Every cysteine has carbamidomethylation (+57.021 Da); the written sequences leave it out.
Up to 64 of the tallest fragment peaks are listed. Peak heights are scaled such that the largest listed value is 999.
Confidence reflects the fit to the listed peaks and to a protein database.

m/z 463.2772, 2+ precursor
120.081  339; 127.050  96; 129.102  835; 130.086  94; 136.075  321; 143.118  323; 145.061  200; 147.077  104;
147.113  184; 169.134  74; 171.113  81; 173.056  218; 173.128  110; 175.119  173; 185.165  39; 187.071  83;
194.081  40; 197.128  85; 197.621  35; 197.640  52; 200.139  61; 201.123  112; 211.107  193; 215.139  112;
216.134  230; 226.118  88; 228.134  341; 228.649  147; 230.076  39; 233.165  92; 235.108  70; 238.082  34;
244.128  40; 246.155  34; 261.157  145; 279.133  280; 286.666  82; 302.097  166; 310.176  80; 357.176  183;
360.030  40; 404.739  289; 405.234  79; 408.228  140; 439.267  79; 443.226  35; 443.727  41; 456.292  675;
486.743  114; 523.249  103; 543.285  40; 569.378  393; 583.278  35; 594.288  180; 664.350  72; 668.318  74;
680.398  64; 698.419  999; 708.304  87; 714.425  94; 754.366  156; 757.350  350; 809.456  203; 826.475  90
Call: VQEIPLAR (low, 50%) or VQELPLAR (low, 50%)
I/L variants: identical fragment masses.
Measured neutral mass: 924.540 Da
Identified fragments (best match):
mz,ion
175.12,y1
200.14,a2
211.11,b2-NH3
228.13,b2
228.65,y4²⁺
246.16,y2
357.18,b3
404.74,y7-H2O²⁺
439.27,y4-NH3
456.29,y4
569.38,y5
680.40,b6
698.42,y6
809.46,y7-NH3
826.48,y7

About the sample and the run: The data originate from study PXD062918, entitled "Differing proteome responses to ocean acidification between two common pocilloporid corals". Sample source (organism): Stylophora pistillata. The study asks how two pocilloporid corals, Stylophora pistillata and Pocillopora damicornis, adjust their proteomes to ocean acidification. Colonies were kept for about two months in seawater at control (~480 ppm), moderate (~940 ppm) or high (~2800 ppm) pCO2, and whole-body tissue was analysed by label-free quantitative proteomics with three or more replicates per species and treatment. Experimental condition: material: whole body tissue; treatment: seawater pCO2 ~940 ppm; time: 62 days; medium: seawater at 28 C; method: Q Exactive HF, label-free. Protein cleavage by trypsin. Fragmentation was carried out by HCD.